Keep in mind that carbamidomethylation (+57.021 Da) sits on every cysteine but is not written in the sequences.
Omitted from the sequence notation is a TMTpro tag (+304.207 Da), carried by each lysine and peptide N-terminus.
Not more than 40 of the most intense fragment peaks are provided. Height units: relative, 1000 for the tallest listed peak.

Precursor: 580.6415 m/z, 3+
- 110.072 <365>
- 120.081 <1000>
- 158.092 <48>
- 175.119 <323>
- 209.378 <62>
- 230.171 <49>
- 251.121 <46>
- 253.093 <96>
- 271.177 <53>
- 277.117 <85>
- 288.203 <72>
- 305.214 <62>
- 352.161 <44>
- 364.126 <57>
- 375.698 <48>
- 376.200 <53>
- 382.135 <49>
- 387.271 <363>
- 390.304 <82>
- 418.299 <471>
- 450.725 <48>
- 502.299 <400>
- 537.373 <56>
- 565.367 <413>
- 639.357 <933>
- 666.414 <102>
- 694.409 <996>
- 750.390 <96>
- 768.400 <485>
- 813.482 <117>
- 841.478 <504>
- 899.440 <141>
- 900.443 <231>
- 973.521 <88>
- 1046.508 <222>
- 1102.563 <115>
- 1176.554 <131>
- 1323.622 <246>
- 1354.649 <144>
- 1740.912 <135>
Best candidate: LFEFMEHDVLR, probability 0.99
Mods: only the fixed ones | Chemical formula: C74[13C]7H123N17[15N]2O21S | Precursor error: -0.6 ppm | Matched intensity: 85% | Bond coverage: 10 of 10 | From protein: Arginine--tRNA ligase, cytoplasmic (RARS, A0A9F2KUR9) | Residues: 227-237 | Order taken from the database: none
Peak annotations: 175.119 is y1; 288.203 is y2; 387.271 is y3; 502.299 is y4; 639.357 is y5; 768.400 is y6; 899.440 is y7; 1046.508 is y8; 418.299 is b1; 565.367 is b2; 694.409 is b3; 841.478 is b4; 158.092 is y1-NH3; 271.177 is y2-NH3; 750.390 is y6-H2O; 375.698 is y6-H2O^2; 390.304 is a1; 537.373 is a2; 666.414 is a3; 813.482 is a4; 253.093 is HD internal; 277.117 is FE internal; 352.161 is HDV internal; 364.126 is EHD-H2O internal; 382.135 is EHD internal; 110.072 is immonium H; 120.081 is immonium F; 305.214 is cleaved tag

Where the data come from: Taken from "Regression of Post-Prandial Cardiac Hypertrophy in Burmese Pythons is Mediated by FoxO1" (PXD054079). Sample origin: Python bivittatus. The sample: material: heart ventricle tissue; mixed: pooled feeding timepoints (TMT multiplex). The digesting enzyme was trypsin. Note that the instrument was Q Exactive HF-X. The peak lists were processed by MaxQuant, which moves fragments of known charge to their 1+ m/z.